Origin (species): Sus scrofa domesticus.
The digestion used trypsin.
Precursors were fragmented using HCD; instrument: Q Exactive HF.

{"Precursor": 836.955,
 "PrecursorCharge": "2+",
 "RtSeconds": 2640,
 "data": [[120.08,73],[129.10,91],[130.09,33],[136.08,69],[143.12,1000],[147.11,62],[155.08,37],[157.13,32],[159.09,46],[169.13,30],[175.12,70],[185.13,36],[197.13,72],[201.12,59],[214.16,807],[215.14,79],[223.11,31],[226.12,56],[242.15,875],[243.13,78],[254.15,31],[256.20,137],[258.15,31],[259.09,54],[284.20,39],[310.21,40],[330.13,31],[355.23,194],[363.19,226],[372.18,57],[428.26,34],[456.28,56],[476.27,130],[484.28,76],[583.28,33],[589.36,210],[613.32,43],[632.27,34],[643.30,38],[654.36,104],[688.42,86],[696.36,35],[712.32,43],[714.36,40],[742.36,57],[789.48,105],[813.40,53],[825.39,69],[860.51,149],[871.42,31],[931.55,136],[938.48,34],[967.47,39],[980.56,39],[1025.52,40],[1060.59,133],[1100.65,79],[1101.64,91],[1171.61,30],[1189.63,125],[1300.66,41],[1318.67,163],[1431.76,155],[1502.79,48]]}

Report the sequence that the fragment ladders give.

The precursor sits at m/z 836.955 with charge 2+, so the neutral mass is 1671.895 Da.

Start at 19.018 (water plus a proton) and follow the y series from the C-terminus:
y1 147.11: +128.09 = K
y3 363.19: +216.08 = a gap that may be D + T, or E + S (this step gives no order)
y4 476.27: +113.08 = L/I
y5 589.36: +113.09 = L/I
y6 688.42: +99.06 = V
y7 789.48: +101.06 = T
y8 860.51: +71.03 = A
y9 931.55: +71.04 = A
y10 1060.59: +129.04 = E
y11 1189.63: +129.04 = E
y12 1318.67: +129.04 = E
y13 1431.76: +113.09 = L/I
y14 1502.79: +71.03 = A
Last y -> MH+ (whole peptide): 170.11 = L/I with the terminal +57.02

b series, read from the N-terminus, starting from a proton (1.007):
b2 242.15: +241.14 = a gap that may be L/I + Q (this step gives no order)
b3 355.23: +113.08 = L/I
b4 484.28: +129.05 = E
b5 613.32: +129.04 = E
b6 742.36: +129.04 = E
b7 813.40: +71.04 = A

Putting the steps together: [Carbamidomethyl]-LALEEEAATVLL<gap 216.08>K. This is not a full sequence. Read L as L or I.

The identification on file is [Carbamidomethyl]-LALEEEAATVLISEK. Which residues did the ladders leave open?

216.08 Da is SE, whose residues add up to 216.075.
Peptide mass: 1671.893 Da (calculated).

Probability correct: 85%
What each peak is: 129.10 y1-H2O+, 130.09 y1-NH3+, 143.12 a1+, 147.11 y1+, 157.13 internal AL-CO, 185.13 internal AL, 201.12 internal TV, 214.16 a2+, 242.15 b2+, 258.15 y2-H2O+, 259.09 internal EE, 330.13 internal EEA, 355.23 b3+, 363.19 y3+, 372.18 internal LEE, 456.28 a4+, 476.27 y4+, 484.28 b4+, 589.36 y5+, 613.32 b5+, 688.42 y6+, 742.36 b6+, 789.48 y7+, 813.40 b7+, 860.51 y8+, 931.55 y9+, 967.47 b9-H2O+, 1060.59 y10+, 1189.63 y11+, 1300.66 y12-H2O+, 1318.67 y12+, 1431.76 y13+, 1502.79 y14+